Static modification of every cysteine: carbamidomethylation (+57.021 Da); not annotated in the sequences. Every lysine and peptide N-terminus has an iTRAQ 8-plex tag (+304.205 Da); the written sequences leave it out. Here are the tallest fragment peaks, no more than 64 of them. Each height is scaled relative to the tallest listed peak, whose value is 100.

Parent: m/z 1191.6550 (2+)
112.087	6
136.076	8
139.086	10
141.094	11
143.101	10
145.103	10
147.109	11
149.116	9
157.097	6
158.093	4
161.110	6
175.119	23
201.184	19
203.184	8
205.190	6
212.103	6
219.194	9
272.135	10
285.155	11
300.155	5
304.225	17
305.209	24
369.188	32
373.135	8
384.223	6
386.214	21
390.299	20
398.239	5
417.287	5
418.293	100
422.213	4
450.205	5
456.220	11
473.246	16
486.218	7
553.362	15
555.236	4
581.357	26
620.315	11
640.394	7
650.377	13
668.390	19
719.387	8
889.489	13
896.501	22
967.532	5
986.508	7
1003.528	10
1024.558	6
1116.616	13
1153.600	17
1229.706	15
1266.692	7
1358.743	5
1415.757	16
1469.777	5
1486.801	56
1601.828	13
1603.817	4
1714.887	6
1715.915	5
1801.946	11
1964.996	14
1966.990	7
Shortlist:
#1 LYSLDAGEIINGLVFSPNR (confident)
Modifications: only the fixed ones
Formula: C101[13C]7H172N27[15N]O32
Theoretical neutral mass: 2381.2898 Da
Backbone bonds with an ion: 16 of 18
Taxon: Phaeodactylum tricornutum
Assignments: 418.293 b1, 1486.801 y14, 369.188 y3-NH3, 581.357 b2, 175.119 y1, 896.501 b5, 386.214 y3, 390.299 a1, 668.390 b3, 1153.600 b8, 1415.757 y13, 473.246 y4, 553.362 a2, 1229.706 y11, 1964.996 y18, 889.489 y8, 1601.828 y15, 1116.616 y10, 650.377 b3-H2O, 620.315 y5, 456.220 y4-NH3, 1801.946 y17, 285.155 internal ING, 1003.528 y9, 272.135 y2-NH3, 373.135 internal DAGE, 136.076 imm Y, 719.387 y6, 986.508 y9-NH3, 640.394 a3, 1266.692 b9, 1024.558 b7, 384.223 internal NGLV, 112.087 imm R-NH3, 212.103 internal PN, 1714.887 y16, 398.239 internal IING, 967.532 b6, 300.155 internal LDA, 1358.743 y12, 1469.777 y14-NH3, 158.093 y1-NH3

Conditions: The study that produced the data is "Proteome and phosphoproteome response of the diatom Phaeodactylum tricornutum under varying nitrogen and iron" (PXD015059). Organism of origin: Phaeodactylum tricornutum. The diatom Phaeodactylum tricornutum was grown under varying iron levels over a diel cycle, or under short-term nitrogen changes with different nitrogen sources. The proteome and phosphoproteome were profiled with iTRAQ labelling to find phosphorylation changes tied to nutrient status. Sample conditions: material: cells. Protease for the digest: trypsin. Data were collected on LTQ Orbitrap Velos.